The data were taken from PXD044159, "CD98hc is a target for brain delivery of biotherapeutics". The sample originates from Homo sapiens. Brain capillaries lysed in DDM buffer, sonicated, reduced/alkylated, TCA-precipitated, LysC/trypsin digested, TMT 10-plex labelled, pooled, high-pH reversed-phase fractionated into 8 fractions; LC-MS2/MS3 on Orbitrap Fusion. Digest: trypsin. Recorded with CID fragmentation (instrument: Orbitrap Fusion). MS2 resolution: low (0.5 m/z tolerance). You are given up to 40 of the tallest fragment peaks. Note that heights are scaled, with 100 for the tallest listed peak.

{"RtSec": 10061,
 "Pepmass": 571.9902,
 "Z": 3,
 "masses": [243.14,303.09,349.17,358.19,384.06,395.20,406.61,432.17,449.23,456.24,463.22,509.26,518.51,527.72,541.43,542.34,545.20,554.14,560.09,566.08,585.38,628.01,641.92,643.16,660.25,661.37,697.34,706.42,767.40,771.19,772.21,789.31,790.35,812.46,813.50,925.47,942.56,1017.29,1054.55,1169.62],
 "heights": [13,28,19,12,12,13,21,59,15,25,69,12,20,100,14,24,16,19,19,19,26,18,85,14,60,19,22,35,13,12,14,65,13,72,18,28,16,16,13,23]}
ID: [+229.1629]-LLIQDLEDIEQR
P(correct): 99%
Mods: a TMT 6/10/11-plex tag on the N-terminus
Theoretical neutral mass: 1712.9512 Da
Mass error: -1.4 ppm
Bonds covered: 8 of 11
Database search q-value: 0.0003
Source protein: Nesprin-1 (SYNE1, Q8NF91)
Measured neutral mass: 1712.949 Da
Ion assignments:
mz,ion
303.09,y2
349.17,b4++
395.20,y6++
432.17,y3
456.24,b2
463.22,b6++
509.26,y8++
527.72,b7++
541.43,a3
545.20,y4
566.08,p-H2O+++
585.38,b8++
641.92,b9++
660.25,y5
661.37,y5 isotope
697.34,b4 or b10-H2O++
706.42,b10++
789.31,y6
790.35,y6 isotope
812.46,b5
813.50,b5 isotope
925.47,b6
1017.29,y8
1054.55,b7
1169.62,b8